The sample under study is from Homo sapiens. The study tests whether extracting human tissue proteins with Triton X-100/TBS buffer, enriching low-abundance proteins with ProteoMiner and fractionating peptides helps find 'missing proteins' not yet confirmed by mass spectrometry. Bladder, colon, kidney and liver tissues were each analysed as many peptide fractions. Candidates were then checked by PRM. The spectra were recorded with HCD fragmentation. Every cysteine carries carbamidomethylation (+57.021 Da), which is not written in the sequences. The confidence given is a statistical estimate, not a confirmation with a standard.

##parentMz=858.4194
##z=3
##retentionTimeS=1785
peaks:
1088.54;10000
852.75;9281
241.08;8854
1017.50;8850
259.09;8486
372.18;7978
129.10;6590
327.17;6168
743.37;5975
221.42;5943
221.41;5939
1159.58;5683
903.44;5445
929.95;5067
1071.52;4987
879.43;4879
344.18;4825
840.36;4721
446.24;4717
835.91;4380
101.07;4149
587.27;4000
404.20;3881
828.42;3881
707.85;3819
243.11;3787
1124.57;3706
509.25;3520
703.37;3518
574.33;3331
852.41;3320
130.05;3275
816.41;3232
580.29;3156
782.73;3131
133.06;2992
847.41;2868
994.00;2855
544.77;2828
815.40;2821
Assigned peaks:
101.07 → immonium Q
130.05 → b1
133.06 → y1
241.08 → b2-H2O
243.11 → y3-H2O
259.09 → b2
344.18 → a3
372.18 → b3
446.24 → y5
509.25 → y10++
544.77 → y11++
574.33 → y6
580.29 → y12++
587.27 → b5
703.37 → y7
707.85 → b13++
743.37 → b14++
815.40 → y8-NH3
816.41 → b7
835.91 → y17++
852.41 → p-H2O+++
852.75 → p-NH3+++
879.43 → y18++
903.44 → b8
929.95 → y19++
994.00 → y20++
1017.50 → y10
1088.54 → y11
1159.58 → y12
Ranked matches: {"(ac)-SELNTKTSPATNQAAGQEEKGKAGN": 0.99}
Modifications: acetylation on the N-terminus
Chemical formula: C104H173N33O43
Monoisotopic mass: 2572.2365 Da
Intensity explained: 74%
Cleavages seen: 14 of 24
From protein: Purkinje cell protein 4-like protein 1 (PCP4L1, A6NKN8)
Protein's organism: Homo sapiens
Observed mass: 2572.236 Da